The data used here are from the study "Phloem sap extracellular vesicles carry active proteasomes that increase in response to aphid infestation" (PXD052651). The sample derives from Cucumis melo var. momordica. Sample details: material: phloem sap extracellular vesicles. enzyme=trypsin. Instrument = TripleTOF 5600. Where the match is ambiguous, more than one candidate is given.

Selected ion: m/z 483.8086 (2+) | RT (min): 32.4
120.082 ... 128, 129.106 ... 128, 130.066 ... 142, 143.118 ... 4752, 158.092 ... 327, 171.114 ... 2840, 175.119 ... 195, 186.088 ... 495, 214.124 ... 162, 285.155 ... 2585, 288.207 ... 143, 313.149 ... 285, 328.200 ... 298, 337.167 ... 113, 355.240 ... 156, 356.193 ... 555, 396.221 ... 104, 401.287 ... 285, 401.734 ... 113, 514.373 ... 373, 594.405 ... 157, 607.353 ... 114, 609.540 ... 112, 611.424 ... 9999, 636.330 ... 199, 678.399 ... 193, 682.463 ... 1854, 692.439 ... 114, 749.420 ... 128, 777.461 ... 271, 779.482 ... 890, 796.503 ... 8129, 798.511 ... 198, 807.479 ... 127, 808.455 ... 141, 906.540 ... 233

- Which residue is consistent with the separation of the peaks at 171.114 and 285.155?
  With a residue mass of 114.043, asparagine (N) matches the gap of 114.041.

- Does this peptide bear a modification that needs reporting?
  No, none to report.

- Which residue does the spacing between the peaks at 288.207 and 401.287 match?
  A residue mass of 113.084, that of leucine or isoleucine (L/I), matches the observed gap of 113.080.

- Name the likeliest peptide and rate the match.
  AVNAPLLLR
Probability correct: 99%
Other contenders: none

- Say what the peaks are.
    143.118 a2
  158.092 y1-NH3
  171.114 b2
  175.119 y1
  186.088 internal NA
  285.155 b3
  288.207 y2
  328.200 a4
  356.193 b4
  401.287 y3
  514.373 y4
  594.405 y5-NH3
  611.424 y5
  682.463 y6
  779.482 y7-NH3
  796.503 y7

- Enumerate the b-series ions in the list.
  b2, b3 and b4.

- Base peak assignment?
  m/z 611.424 is identified as y5, representing the last 5 residues (PLLLR), charge 1+.